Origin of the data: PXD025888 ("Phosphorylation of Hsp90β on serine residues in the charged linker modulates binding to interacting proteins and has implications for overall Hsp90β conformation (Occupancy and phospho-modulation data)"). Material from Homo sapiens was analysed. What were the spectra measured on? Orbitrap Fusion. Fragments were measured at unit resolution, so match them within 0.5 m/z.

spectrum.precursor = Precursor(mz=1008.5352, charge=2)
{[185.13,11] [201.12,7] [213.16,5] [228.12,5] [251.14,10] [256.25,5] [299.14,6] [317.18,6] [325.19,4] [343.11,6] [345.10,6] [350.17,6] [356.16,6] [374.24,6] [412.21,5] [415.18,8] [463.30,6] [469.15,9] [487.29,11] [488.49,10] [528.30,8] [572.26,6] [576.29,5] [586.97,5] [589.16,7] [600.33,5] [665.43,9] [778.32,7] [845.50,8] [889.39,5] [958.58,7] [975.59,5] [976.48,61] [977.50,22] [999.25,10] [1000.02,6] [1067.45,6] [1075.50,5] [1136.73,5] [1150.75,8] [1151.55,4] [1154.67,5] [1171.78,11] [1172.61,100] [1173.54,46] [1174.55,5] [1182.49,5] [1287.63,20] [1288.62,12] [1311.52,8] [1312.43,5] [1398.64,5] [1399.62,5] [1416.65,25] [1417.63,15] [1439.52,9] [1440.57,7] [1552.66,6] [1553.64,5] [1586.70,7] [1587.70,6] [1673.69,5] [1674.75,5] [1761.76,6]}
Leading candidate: AAISSGIEDPVPTLHLTER(+10.01) - 99%
Elemental formula: C81[13C]6H144N20[15N]4O30 | Mass error: -0.2 ppm | Bonds covered: 14 of 18 | Protein match: CCR4-NOT transcription complex subunit 3 (CNOT3, O75175) | Position in protein: 550-568 | Protein's organism: Homo sapiens
Ions assigned: y1 +R(+10.01) (185.13), y3 +TE (415.18), y4 +L (528.30), y5 +H (665.43), y6 +L (778.32), y8 +PT (976.48), y9 +V (1075.50), y10 +P (1172.61), y10++ (586.97), y11 +D (1287.63), y12 +E (1416.65), y14 +GI (1586.70), y15 +S (1673.69), b3 +AAI (256.25), b4 +S (343.11), b6 +SG (487.29), b7 +I (600.33), y8-H2O (958.58), y10-H2O (1154.67), y12-H2O (1398.64), b4-H2O (325.19), b5-H2O (412.21), b6-H2O (469.15), a3 (228.12), a7 (572.26), prec-H2O++ (999.25), y8 13C (977.50), y10 13C (1173.54), y11 13C (1288.62), y12 13C (1417.63), y14 13C (1587.70), y15 13C (1674.75)